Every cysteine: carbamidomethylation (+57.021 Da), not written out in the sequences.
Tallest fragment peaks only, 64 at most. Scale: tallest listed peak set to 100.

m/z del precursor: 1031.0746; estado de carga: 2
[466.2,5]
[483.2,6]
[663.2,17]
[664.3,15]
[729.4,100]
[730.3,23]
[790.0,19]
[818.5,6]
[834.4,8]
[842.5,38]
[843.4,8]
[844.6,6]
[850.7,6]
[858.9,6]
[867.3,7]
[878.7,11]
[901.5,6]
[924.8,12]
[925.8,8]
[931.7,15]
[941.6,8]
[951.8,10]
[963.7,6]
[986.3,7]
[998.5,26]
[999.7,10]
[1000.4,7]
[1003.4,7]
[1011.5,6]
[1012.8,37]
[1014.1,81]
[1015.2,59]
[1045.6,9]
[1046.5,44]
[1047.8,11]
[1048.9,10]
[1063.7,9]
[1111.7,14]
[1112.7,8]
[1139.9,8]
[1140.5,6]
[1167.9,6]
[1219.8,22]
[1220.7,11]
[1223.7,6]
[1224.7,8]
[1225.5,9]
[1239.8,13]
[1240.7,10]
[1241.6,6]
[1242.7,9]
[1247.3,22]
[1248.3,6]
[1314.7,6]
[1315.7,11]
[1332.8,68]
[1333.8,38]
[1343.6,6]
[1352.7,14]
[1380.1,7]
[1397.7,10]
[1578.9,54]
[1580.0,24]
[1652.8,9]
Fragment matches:
466.2	b_5-NH3
483.2	b_5
729.4	y_8
730.3	y_8 M+1
790.0	y_16++
842.5	y_9
843.4	y_9 M+1
931.7	y_19++
941.6	y_10
998.5	y_11
1045.6	b_10-H2O
1063.7	b_10
1111.7	y_12
1112.7	y_12 M+1
1219.8	b_12
1220.7	b_12 M+1
1239.8	y_13
1240.7	y_13 M+1
1314.7	b_13-H2O
1315.7	b_13-NH3
1332.8	b_13
1333.8	b_13 M+1
1352.7	y_14
1578.9	y_16
1580.0	y_16 M+1
Top candidate: AQLGLPELQLGVIPGGGGTQR
Certainty: probable, 90%
Modified residues: none
Formula: C90H153N27O28
Precursor error: -1.5 ppm
Matched intensity: 52%
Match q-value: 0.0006
Neutral mass: 2060.135 Da

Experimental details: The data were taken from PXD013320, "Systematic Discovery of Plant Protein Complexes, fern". organism=Ceratopteris richardii. The sample: run type: fraction series; material: frond extract; extract: native extract, size exclusion chromatography. The digesting enzyme was trypsin. Acquired on Orbitrap Fusion. Fragment m/z values are accurate only to about 0.5.